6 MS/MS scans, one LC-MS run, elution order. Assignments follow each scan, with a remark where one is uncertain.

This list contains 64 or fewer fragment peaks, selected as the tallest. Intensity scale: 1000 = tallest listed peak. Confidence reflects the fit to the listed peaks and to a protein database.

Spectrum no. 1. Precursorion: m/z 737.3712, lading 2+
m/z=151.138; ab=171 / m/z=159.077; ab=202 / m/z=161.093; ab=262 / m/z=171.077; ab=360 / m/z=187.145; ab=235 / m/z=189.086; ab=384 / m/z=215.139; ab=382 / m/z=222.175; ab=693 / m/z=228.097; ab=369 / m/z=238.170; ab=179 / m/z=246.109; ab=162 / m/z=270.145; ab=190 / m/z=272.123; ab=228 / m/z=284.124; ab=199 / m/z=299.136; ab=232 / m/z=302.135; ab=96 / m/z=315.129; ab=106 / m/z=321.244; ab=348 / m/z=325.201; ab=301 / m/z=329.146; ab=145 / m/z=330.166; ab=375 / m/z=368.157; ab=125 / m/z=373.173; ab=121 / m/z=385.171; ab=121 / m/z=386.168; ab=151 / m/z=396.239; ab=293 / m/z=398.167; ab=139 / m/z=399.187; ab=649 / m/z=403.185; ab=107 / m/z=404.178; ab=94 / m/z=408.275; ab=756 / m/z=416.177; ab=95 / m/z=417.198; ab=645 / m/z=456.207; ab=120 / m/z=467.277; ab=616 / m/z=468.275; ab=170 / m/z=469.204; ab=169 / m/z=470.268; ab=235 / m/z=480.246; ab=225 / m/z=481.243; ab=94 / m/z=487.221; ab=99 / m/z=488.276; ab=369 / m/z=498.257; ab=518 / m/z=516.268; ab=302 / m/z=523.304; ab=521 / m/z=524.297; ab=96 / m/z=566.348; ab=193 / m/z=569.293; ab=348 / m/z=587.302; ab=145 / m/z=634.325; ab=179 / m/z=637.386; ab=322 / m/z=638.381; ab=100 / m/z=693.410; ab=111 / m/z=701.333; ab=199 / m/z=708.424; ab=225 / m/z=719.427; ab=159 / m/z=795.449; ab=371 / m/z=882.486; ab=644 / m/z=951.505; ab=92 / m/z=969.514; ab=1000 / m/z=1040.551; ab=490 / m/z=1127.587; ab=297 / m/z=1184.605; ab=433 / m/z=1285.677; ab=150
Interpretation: TSTGSASSSAAVAASSK[Label:2H(4)] [confident]
Peak identities: 151.138: y1 | 238.170: y2 | 325.201: y3 | 396.239: y4 | 467.277: y5 | 566.348: y6 | 637.386: y7 | 708.424: y8 | 795.449: y9 | 882.486: y10 | 969.514: y11 | 1040.551: y12 | 1127.587: y13 | 1184.605: y14 | 189.086: b2 | 951.505: y11-H2O | 634.325: y15-H2O++ | 171.077: b2-H2O | 272.123: b3-H2O | 329.146: b4-H2O | 416.177: b5-H2O | 487.221: b6-H2O | 161.093: a2 | 159.077: internal TG | 228.097: internal STG-H2O | 246.109: internal STG

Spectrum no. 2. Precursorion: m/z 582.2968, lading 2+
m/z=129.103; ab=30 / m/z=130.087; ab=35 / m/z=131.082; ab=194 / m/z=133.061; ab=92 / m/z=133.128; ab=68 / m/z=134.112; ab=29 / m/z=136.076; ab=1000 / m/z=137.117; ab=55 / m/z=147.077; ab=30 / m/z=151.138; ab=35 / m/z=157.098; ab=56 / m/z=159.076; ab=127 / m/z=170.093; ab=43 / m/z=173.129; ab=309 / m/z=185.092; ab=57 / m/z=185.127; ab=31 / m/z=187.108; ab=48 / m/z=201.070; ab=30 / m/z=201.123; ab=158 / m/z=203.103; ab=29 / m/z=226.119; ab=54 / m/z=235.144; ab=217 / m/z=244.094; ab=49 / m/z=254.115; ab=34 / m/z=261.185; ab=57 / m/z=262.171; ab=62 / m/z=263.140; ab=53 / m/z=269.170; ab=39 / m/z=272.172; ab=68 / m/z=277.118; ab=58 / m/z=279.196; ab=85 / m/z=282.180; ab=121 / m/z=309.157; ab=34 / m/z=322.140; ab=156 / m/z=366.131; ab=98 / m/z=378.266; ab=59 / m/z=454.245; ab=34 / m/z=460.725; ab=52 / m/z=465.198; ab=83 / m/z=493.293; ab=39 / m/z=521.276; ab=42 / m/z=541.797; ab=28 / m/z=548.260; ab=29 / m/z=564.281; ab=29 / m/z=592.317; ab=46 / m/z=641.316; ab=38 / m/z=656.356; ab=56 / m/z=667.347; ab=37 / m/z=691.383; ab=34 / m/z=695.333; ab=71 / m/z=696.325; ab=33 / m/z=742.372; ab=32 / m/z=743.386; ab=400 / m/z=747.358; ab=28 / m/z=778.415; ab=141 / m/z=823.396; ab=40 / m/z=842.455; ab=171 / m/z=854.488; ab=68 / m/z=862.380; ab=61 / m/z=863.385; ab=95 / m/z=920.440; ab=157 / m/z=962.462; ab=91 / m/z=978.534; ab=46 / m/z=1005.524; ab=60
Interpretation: SAYVSYDVQK[Label:2H(4)] [confident]
Peak identities: 151.138: y1 | 279.196: y2 | 378.266: y3 | 493.293: y4 | 656.356: y5 | 743.386: y6 | 842.455: y7 | 1005.524: y8 | 159.076: b2 | 322.140: b3 | 133.128: y1-H2O | 134.112: y1-NH3 | 261.185: y2-H2O | 262.171: y2-NH3 | 131.082: a2 | 187.108: internal VS | 235.144: internal YV-CO | 263.140: internal YV | 366.131: internal SYD | 465.198: internal VSYD | 136.076: immonium Y

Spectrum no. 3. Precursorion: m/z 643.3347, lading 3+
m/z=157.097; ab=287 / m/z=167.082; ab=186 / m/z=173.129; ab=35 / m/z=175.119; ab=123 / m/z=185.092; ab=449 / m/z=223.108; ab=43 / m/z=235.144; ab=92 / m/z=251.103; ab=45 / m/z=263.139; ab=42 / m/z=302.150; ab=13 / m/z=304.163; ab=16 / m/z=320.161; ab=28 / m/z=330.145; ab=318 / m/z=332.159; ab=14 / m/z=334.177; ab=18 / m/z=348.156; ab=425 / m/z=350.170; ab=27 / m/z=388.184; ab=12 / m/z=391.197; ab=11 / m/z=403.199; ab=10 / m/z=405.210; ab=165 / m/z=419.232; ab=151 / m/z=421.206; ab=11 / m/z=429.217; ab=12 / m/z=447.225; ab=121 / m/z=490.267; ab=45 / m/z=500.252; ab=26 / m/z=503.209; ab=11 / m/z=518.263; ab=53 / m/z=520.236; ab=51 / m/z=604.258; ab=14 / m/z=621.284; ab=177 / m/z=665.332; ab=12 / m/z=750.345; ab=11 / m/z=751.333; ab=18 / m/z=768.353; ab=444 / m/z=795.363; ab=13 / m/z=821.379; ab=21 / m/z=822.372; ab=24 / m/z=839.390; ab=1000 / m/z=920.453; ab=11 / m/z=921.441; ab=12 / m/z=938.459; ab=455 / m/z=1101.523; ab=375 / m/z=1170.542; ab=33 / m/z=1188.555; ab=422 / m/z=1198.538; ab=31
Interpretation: SIQEIQELDK[Label:2H(4)]DDESLR[Label:13C(6)] [doubtful]
Peak identities: 304.163: y5-H2O++ | 173.129: a2

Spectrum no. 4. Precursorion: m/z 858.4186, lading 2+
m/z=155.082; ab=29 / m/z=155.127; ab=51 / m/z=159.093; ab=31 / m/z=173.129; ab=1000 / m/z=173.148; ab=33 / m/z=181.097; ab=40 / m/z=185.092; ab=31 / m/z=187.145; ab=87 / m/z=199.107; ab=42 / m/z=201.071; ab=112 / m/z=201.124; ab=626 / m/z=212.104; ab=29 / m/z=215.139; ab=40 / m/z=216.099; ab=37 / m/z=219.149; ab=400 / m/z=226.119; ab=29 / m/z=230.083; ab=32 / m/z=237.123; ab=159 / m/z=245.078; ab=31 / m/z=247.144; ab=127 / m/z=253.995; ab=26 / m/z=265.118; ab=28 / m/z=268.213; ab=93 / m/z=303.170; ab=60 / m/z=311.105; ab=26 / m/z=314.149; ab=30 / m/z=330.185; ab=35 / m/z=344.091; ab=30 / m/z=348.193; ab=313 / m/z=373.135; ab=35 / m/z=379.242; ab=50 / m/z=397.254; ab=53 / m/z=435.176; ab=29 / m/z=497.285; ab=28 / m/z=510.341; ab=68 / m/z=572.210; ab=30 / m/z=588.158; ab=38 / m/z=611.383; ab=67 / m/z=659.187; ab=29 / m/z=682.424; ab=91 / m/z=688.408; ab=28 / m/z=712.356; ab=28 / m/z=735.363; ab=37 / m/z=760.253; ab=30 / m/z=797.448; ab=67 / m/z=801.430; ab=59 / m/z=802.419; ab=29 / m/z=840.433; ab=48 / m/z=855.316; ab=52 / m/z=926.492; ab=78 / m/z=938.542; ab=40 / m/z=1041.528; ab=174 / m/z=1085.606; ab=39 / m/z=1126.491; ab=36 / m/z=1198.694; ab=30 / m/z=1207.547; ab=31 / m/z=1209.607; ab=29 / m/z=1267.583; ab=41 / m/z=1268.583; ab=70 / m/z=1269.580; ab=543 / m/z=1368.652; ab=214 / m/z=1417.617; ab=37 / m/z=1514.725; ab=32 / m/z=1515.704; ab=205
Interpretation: TVFVC[+125.0477]DEDATLELK[+8.0142] [fairly confident]
Peak identities: 155.127: y1 | 268.213: y2 | 397.254: y3 | 510.341: y4 | 611.383: y5 | 682.424: y6 | 797.448: y7 | 926.492: y8 | 1041.528: y9 | 1269.580: y10 | 1368.652: y11 | 1515.704: y12 | 201.124: b2 | 348.193: b3 | 379.242: y3-H2O | 330.185: b3-H2O | 173.129: a2 | 187.145: internal TL-CO | 215.139: internal TL | 219.149: internal VF-CO | 245.078: internal DE | 247.144: internal VF | 344.091: internal C[+125.0477]D

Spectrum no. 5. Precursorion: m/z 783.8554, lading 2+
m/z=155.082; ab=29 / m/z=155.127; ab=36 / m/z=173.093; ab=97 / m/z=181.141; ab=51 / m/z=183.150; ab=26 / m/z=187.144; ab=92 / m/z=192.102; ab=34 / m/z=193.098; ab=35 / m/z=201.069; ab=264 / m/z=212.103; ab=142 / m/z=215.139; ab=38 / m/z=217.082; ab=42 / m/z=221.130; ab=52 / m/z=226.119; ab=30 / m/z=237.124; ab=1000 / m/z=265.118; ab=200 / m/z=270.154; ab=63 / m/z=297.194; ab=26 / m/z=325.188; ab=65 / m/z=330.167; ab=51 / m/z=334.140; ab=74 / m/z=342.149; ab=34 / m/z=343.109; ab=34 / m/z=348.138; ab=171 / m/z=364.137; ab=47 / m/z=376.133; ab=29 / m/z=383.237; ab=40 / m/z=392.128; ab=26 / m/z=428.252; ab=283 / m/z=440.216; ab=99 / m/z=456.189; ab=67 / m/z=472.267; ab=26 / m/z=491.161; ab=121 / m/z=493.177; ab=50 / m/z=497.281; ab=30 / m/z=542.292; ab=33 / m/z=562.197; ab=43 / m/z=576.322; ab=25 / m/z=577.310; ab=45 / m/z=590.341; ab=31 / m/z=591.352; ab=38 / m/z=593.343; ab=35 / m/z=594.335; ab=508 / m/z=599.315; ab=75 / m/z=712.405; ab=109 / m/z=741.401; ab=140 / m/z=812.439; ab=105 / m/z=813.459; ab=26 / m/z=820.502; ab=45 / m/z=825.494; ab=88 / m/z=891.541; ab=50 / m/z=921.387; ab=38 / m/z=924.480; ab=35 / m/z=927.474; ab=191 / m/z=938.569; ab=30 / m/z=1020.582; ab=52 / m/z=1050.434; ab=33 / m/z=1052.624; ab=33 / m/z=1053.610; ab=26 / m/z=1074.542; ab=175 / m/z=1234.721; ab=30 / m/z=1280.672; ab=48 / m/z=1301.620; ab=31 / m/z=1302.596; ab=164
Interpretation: TYC[+125.0477]FDAFPNIDK[+8.0142] [fairly confident]
Peak identities: 155.127: y1 | 270.154: y2 | 383.237: y3 | 497.281: y4 | 594.335: y5 | 741.401: y6 | 812.439: y7 | 927.474: y8 | 1074.542: y9 | 1302.596: y10 | 265.118: b2 | 493.177: b3 | 576.322: y5-H2O | 577.310: y5-NH3 | 237.124: a2 | 212.103: internal PN | 325.188: internal PNI | 334.140: internal FDA | 348.138: internal C[+125.0477]F-CO | 376.133: internal C[+125.0477]F | 392.128: internal YC[+125.0477] | 440.216: internal PNID | 491.161: internal C[+125.0477]FD | 562.197: internal C[+125.0477]FDA

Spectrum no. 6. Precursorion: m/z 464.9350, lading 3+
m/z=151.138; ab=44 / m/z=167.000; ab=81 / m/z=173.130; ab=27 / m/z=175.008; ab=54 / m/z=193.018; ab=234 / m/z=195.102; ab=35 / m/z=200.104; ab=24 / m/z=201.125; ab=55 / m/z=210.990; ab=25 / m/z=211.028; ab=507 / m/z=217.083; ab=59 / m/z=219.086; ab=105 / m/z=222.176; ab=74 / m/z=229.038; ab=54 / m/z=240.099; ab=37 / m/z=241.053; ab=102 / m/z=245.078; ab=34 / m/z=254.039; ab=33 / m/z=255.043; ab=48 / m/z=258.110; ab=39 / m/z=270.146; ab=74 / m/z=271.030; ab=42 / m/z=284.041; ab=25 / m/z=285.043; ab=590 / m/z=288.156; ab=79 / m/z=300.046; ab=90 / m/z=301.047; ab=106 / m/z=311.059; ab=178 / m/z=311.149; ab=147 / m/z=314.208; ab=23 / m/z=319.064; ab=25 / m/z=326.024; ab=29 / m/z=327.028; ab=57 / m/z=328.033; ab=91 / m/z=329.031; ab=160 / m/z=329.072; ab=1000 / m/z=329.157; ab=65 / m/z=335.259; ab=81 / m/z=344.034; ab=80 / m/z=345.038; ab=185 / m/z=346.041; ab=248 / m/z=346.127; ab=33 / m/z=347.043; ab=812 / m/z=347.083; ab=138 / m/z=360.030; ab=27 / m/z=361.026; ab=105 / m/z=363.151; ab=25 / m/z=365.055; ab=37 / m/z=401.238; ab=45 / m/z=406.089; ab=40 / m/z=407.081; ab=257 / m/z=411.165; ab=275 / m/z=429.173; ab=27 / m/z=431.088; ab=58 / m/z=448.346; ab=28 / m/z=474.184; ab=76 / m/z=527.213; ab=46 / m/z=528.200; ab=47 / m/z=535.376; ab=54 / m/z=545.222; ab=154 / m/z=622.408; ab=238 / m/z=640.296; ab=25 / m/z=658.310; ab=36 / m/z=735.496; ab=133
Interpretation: TDEQALLSSILAK[Label:2H(4)] [fairly confident]
Peak identities: 151.138: y1 | 222.176: y2 | 335.259: y3 | 448.346: y4 | 535.376: y5 | 622.408: y6 | 735.496: y7 | 217.083: b2 | 346.127: b3 | 474.184: b4 | 545.222: b5 | 658.310: b6 | 527.213: b5-H2O | 528.200: b5-NH3 | 640.296: b6-H2O

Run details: The material is from Homo sapiens. Sample conditions: strain: HAP1; material: cells; dose: 5 µM; time: 4 hours; extract: diGly (ubiquitin remnant) peptide enrichment. The peptides result from digestion with trypsin. For these measurements the instrument was Q Exactive Plus and fragmentation was done by HCD.